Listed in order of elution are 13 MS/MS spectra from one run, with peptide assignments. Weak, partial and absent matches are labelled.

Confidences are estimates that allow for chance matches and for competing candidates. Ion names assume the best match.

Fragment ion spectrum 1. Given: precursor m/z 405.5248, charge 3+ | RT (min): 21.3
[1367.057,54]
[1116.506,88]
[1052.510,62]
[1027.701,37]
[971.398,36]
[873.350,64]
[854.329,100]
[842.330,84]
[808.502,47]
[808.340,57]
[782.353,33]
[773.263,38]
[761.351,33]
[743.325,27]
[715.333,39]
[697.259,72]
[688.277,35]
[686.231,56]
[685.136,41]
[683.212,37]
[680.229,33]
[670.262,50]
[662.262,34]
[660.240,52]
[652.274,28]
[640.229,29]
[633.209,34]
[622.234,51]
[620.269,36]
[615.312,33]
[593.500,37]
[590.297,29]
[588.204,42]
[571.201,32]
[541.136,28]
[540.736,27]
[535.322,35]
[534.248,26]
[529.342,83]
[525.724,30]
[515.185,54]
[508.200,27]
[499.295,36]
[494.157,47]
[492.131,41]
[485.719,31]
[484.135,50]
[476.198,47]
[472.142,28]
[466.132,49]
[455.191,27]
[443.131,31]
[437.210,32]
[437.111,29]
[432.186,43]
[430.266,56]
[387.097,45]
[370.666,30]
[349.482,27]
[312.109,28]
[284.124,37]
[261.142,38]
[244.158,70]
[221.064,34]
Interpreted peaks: nothing assigned
Putative peptide: no peptide assigned

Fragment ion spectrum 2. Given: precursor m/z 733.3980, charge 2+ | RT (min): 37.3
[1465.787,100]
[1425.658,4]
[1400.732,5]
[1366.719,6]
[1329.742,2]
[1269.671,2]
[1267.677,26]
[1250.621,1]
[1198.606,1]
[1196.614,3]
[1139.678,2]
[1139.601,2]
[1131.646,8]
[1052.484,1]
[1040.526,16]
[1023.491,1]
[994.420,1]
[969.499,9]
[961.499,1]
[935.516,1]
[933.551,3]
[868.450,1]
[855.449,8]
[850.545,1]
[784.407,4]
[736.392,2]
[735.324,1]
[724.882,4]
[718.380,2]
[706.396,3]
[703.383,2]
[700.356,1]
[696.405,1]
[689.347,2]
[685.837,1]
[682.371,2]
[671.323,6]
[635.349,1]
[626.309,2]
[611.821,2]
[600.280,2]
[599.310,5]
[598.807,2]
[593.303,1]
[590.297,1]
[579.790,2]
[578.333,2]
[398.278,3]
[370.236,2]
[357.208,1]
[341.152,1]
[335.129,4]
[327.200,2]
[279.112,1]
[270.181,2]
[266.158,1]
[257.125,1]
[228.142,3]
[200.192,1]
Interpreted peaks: {"1465.787": "precursor", "1267.677": "y12", "1040.526": "y9", "969.499": "y8", "1131.646": "b12", "855.449": "y7", "671.323": "y5", "1366.719": "y13", "784.407": "y6", "335.129": "y2", "724.882": "precursor-17(2+)", "1196.614": "y11", "598.807": "y11(2+)", "1139.601": "y10", "600.280": "y4", "327.200": "b4", "270.181": "b3", "1250.621": "y12-17", "590.297": "y11-17(2+)", "257.125": "internal ANA", "1023.491": "y9-17"}
Putative peptide: VVAGVANALAHKYH[Oxidation], 70%

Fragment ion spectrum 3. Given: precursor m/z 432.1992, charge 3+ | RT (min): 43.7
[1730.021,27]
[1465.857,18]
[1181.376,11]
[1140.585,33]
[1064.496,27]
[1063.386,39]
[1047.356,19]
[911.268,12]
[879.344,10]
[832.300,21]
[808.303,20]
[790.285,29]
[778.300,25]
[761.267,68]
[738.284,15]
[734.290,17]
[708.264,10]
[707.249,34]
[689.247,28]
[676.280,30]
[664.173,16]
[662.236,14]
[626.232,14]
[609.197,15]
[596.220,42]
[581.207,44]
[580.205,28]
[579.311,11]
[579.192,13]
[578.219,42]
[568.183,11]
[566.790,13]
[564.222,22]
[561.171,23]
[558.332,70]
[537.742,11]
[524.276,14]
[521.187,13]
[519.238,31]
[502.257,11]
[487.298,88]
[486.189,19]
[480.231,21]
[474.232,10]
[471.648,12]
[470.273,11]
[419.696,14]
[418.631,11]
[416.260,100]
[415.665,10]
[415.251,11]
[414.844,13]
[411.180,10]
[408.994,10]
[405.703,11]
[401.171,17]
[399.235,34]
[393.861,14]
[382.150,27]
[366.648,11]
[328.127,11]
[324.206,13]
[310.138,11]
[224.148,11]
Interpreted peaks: {"416.260": "y3", "487.298": "y4", "558.332": "y5", "399.235": "y3-17", "790.285": "b8-18", "1064.496": "y10-18", "808.303": "b8", "393.861": "y11(3+)", "470.273": "y4-17", "879.344": "b9"}
Putative peptide: DPGLDSQAAQLR plus an aluminium ion in place of three protons (+23.958 Da), site not determined, 40%

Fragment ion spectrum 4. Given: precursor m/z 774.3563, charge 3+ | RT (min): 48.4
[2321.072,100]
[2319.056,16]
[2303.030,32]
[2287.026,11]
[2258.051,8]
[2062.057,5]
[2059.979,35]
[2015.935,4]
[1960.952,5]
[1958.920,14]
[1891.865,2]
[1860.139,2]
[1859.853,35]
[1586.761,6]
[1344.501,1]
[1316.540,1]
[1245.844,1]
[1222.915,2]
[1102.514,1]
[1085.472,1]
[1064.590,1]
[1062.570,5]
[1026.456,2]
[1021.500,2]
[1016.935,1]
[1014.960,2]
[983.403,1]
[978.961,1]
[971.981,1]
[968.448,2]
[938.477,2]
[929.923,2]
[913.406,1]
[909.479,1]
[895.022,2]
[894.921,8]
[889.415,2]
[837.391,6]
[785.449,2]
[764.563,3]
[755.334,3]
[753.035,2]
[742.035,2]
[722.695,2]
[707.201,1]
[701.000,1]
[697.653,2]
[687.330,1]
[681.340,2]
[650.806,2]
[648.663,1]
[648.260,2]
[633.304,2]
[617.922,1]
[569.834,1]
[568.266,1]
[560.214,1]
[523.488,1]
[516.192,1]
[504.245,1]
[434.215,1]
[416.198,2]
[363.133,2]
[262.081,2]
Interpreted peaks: {"1859.853": "y16", "2059.979": "y18", "1958.920": "y17", "894.921": "y15(2+)", "837.391": "y14(2+)", "1586.761": "y13", "1062.570": "y8", "363.133": "b3", "262.081": "b2", "648.260": "b6", "1021.500": "y18-18(2+)", "687.330": "y18(3+)"}
Putative peptide: NM[Oxidation]TVADSGTNHDSRLW[Oxidation]SLER, 35%

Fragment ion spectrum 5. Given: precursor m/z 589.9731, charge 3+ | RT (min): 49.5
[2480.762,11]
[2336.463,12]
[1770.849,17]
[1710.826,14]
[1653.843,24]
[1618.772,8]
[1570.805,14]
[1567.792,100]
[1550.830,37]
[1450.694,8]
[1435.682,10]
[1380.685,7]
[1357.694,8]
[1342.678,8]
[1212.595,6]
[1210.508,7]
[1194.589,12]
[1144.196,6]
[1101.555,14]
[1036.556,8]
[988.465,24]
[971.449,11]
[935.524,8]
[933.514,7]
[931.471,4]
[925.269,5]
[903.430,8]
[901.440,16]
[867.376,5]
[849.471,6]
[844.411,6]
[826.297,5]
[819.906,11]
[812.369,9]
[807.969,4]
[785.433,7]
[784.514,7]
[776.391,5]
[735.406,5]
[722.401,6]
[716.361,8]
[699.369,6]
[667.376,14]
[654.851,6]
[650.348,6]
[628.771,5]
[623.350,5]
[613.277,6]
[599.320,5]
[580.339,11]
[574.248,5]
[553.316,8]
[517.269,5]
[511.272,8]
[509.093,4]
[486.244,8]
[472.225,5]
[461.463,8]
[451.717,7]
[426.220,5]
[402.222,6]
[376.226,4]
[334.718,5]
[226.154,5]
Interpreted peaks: {"1567.792": "y14", "988.465": "y9", "901.440": "y8", "667.376": "b6", "1101.555": "y10", "971.449": "y9-17", "716.361": "y6", "1342.678": "y12", "844.411": "y7", "849.471": "b8-18", "1212.595": "y11-17", "650.348": "b6-17", "376.226": "y3"}
Putative peptide: ISPQIQLSGQT[Dehydrated]EQTQK, 45% or ISPQIQLSGQTE[Dehydrated]QTQK, 30% or ISPQIQLSGQTEQT[Dehydrated]QK, 15%

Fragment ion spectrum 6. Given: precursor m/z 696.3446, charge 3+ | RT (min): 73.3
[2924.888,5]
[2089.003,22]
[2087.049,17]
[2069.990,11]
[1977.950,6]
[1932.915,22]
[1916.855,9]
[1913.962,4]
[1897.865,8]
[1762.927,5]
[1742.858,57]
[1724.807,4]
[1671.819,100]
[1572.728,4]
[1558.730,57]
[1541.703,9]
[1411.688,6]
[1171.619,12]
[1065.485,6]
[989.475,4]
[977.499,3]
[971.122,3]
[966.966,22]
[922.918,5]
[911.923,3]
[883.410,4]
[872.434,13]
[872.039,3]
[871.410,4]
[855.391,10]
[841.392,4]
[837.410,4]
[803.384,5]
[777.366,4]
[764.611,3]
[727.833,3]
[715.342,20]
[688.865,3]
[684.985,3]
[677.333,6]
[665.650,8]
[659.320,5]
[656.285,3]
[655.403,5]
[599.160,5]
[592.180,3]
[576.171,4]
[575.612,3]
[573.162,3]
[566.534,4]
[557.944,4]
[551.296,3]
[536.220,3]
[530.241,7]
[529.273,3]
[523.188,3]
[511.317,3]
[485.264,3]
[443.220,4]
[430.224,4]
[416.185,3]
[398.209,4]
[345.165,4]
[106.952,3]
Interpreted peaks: {"1671.819": "y14", "1558.730": "y13", "1742.858": "y15", "966.966": "y16(2+)", "1932.915": "y16", "715.342": "y12(2+)", "872.434": "y7", "1171.619": "y10", "855.391": "y7-17", "1541.703": "y13-17", "677.333": "y17(3+)", "1411.688": "b13-17", "883.410": "b16-18(2+)", "529.273": "b5", "416.185": "b4"}
Putative peptide: GPW[Trp->Kynurenin]ALEEESLVGREPEER, 40%

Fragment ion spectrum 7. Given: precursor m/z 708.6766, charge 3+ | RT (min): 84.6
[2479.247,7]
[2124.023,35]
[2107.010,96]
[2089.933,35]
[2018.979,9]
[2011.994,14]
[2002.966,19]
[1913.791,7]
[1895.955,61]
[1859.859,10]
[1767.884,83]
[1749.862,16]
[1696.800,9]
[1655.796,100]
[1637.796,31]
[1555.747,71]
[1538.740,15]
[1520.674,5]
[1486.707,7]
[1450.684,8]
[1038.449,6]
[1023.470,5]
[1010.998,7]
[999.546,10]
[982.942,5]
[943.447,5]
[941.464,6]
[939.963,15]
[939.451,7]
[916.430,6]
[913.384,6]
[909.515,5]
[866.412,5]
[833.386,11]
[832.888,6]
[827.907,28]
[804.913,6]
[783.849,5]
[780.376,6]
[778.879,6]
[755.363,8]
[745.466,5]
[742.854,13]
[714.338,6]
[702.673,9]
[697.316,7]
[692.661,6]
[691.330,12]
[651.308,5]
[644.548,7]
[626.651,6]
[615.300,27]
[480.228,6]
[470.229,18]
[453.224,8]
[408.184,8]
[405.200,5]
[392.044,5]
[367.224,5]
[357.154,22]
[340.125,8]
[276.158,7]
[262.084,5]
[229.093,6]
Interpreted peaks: {"1767.884": "y16", "1555.747": "y14", "1895.955": "y17", "1637.796": "y15-17", "827.907": "y15(2+)", "357.154": "b3", "470.229": "b4", "1749.862": "y16-18", "939.963": "y17-17(2+)", "742.854": "y13(2+)", "702.673": "precursor-18(3+)", "340.125": "b3-17", "755.363": "y6", "276.158": "y2", "229.093": "b2", "714.338": "y12(2+)", "1023.470": "y9"}
Putative peptide: NNQLVAGYLQGPNVNLEEK and an aluminium ion in place of three protons (+23.958 Da), position not fixed by the fragments, 90%

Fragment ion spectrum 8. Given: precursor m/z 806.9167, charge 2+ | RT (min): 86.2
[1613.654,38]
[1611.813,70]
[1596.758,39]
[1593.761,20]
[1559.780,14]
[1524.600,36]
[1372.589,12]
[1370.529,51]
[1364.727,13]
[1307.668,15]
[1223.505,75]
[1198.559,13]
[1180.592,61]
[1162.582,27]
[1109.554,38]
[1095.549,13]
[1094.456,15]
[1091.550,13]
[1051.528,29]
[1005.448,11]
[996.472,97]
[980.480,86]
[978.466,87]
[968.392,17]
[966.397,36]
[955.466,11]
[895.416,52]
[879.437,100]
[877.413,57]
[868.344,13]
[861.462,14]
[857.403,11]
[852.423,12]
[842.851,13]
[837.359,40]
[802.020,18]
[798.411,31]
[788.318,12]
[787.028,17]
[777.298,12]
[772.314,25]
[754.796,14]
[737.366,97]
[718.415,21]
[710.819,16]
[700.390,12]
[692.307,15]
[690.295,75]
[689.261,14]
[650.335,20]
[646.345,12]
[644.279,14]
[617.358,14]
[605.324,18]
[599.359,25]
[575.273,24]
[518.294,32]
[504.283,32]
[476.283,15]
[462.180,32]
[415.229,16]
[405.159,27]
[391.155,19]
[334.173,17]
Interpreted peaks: {"996.472": "y8", "978.466": "y8-18", "1180.592": "y10", "877.413": "y7-18", "895.416": "y7", "1109.554": "y9", "504.283": "b5", "798.411": "precursor-17(2+)", "1162.582": "y10-18", "599.359": "b6-18", "718.415": "b7", "650.335": "y5-17", "334.173": "b3", "415.229": "b4-18", "1307.668": "b12-18", "476.283": "a5", "617.358": "b6", "1091.550": "y9-18", "700.390": "b7-18"}
Putative peptide: VFSVAITP[Oxidation]DHLEP[Oxidation]R, 25% or VFSVAITP[Oxidation]DH[Oxidation]LEPR, 5% or VFSVAITPDH[Oxidation]LEP[Oxidation]R, 5%

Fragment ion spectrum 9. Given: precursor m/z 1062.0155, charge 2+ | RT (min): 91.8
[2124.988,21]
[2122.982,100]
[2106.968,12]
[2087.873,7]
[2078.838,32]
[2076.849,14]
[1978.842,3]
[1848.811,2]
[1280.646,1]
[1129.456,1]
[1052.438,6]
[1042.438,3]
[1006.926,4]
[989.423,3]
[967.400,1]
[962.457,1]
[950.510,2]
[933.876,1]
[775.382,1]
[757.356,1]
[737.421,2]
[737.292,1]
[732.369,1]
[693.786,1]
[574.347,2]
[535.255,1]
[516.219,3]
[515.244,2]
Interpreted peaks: {"516.219": "b4-17", "515.244": "b4-18", "737.421": "y6", "574.347": "y5", "757.356": "b6-18", "962.457": "y15(2+)", "775.382": "b6"}
Putative peptide: QAWFIENE[Dehydrated]EQEYVQTVK, 10% or QAWFIENEE[Dehydrated]QEYVQTVK, 10% or QAWFIENEEQE[Dehydrated]YVQTVK, 10%

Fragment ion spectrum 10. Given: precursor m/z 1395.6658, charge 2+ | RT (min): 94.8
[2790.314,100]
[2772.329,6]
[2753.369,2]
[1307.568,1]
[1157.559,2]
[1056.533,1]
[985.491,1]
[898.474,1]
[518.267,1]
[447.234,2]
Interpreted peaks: {"1157.559": "y12", "985.491": "y10", "1056.533": "y11", "518.267": "y5", "898.474": "y9", "1307.568": "b14"}
Putative peptide: FVSSSSSGAYGGGYGGVLTASD[Dehydrated]GLLAGNEK, 30%

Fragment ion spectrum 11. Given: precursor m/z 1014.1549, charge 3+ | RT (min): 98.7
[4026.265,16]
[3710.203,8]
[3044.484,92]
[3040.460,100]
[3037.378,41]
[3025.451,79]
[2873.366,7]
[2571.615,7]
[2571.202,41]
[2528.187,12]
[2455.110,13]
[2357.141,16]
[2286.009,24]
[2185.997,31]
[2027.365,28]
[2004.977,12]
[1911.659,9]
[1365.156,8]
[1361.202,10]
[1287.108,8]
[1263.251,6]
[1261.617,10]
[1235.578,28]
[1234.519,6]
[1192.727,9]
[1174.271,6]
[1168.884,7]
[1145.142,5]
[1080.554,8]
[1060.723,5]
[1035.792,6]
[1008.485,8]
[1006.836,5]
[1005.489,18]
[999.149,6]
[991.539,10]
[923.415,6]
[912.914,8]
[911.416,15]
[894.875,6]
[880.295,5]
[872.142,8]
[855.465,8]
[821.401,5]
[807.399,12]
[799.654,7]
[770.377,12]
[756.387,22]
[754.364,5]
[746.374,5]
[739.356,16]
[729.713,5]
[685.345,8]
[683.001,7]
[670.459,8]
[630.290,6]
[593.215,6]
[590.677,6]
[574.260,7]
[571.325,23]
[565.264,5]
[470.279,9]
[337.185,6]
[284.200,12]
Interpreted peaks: {"3040.460": "precursor", "2571.202": "y24", "2185.997": "y20", "1235.578": "y23(2+)", "756.387": "b8", "739.356": "b8-17", "911.416": "b18(2+)", "807.399": "y7", "991.539": "y9", "685.345": "b7", "1008.485": "precursor-17(3+)", "855.465": "b9"}
Putative peptide: VADALTNAVAHVDDM[Oxidation]PNALS[Formyl]ALSDLHAHK, 35%

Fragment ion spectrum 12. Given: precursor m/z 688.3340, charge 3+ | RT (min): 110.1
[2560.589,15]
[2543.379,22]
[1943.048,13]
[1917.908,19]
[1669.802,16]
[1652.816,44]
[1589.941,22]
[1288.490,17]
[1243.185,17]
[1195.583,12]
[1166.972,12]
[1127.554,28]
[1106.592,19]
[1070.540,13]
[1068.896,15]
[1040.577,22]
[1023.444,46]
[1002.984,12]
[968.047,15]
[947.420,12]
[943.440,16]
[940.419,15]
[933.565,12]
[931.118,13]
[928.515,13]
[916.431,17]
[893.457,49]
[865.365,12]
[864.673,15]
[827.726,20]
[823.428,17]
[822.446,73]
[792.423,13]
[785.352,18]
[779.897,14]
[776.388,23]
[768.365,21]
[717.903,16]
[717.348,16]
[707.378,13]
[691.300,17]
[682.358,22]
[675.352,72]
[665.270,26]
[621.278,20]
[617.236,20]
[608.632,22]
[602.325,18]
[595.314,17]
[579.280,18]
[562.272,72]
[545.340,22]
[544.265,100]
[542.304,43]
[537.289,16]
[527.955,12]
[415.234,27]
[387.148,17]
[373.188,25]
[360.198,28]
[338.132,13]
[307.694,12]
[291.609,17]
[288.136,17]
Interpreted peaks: {"562.272": "y5", "675.352": "y6", "893.457": "y8", "360.198": "y4", "1127.554": "y10"}
Putative peptide: LSASSLTM[Oxidation]ESFAFLW[Oxidation]AGGR, 40%

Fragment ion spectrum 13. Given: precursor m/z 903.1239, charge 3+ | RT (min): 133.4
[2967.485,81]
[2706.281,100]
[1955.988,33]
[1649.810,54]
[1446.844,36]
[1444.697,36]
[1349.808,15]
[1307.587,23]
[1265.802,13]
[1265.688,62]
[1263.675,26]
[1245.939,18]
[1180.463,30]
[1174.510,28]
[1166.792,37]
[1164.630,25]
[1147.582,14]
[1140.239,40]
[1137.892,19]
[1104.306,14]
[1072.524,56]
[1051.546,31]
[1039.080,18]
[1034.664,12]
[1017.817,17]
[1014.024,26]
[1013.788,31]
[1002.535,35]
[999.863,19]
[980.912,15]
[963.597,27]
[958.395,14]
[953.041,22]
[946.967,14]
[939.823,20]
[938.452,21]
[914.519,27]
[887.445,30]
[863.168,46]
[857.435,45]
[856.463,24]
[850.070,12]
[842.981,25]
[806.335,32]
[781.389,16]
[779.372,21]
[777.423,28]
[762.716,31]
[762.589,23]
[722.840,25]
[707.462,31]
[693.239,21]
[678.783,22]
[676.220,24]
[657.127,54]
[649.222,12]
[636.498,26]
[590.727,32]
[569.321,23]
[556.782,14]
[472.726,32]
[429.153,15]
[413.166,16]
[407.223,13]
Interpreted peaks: {"1444.697": "y12", "1051.546": "b8", "1263.675": "b10", "722.840": "y12(2+)", "1164.630": "b9", "938.452": "b7", "1147.582": "b9-17"}
Putative peptide: FNRPFLM[Dioxidation]IIVPTDTQNIFFM[Oxidation]SK, 30% or FNRPFLM[Dioxidation]IIVP[Oxidation]TDTQNIFFMSK, 5%

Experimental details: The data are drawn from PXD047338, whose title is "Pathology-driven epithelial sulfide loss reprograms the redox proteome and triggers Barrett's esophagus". The sample analysed here came from Homo sapiens. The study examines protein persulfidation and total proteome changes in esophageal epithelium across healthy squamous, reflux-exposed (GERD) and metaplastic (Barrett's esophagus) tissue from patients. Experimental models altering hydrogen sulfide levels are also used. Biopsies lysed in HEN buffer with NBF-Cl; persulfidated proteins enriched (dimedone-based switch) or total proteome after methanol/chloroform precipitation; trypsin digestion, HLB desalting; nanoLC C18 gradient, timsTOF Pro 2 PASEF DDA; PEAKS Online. Recorded for this sample: material: esophageal biopsy. Proteolytic enzyme: trypsin. The mass spectrometer was timsTOF Pro 2.